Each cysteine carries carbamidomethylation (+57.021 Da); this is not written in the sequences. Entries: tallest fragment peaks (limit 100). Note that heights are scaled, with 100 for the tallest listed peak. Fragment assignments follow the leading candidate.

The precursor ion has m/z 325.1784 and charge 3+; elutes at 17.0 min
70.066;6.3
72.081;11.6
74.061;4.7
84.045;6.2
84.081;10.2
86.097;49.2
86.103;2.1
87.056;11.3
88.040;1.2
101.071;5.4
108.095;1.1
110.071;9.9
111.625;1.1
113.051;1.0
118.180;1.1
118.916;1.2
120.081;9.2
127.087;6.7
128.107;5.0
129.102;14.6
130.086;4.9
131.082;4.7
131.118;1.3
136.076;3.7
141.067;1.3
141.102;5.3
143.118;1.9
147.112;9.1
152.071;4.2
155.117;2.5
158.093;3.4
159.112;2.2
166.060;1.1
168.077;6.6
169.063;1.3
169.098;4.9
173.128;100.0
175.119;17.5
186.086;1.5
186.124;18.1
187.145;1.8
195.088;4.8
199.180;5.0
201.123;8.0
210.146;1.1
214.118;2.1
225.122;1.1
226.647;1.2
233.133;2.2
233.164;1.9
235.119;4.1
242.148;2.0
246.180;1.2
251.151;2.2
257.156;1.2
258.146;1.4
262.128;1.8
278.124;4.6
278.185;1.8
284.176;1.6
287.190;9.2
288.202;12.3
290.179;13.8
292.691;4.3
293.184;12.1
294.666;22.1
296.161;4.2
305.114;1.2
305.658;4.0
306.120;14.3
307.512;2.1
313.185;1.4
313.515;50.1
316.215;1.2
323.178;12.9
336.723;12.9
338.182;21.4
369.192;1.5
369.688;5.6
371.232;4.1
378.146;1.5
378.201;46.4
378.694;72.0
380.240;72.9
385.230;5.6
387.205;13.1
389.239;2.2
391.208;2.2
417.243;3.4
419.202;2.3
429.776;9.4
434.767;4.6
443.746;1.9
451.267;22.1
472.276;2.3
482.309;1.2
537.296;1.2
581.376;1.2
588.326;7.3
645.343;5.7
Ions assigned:
84.045 → immonium Q-NH3
86.097 → immonium L/I
101.071 → immonium Q
110.071 → immonium H
136.076 → immonium Y
158.093 → y1-NH3
173.128 → a2
175.119 → y1
186.086 → internal QG
195.088 → internal GH
201.123 → b2
242.148 → internal IQ
251.151 → internal HL
294.666 → y4²⁺
323.178 → y5²⁺
338.182 → y2
378.694 → y6-NH3²⁺
387.205 → y6²⁺
391.208 → b7-H2O²⁺
443.746 → y7²⁺
451.267 → y3
588.326 → y4
645.343 → y5
Peptide call: SIQGHLYR
Assignment confidence: secure, 99%
Modified residues: none
Chemical formula: C43H68N14O12
Precursor mass error: -0.8 ppm
Explained intensity: 44%
Source protein: Uncharacterized protein (PSYICH_LOCUS14928, A0A9P0GMS7)
Observed mass: 972.513 Da
Order not shown by the fragments: none

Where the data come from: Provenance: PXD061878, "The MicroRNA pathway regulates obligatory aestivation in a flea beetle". Sample species: Psylliodes chrysocephalus. Sample details: material: whole body, adult females (pool of 4). Protease for the digest: trypsin. The mass spectrometer used was Q Exactive, with HCD as the fragmentation method.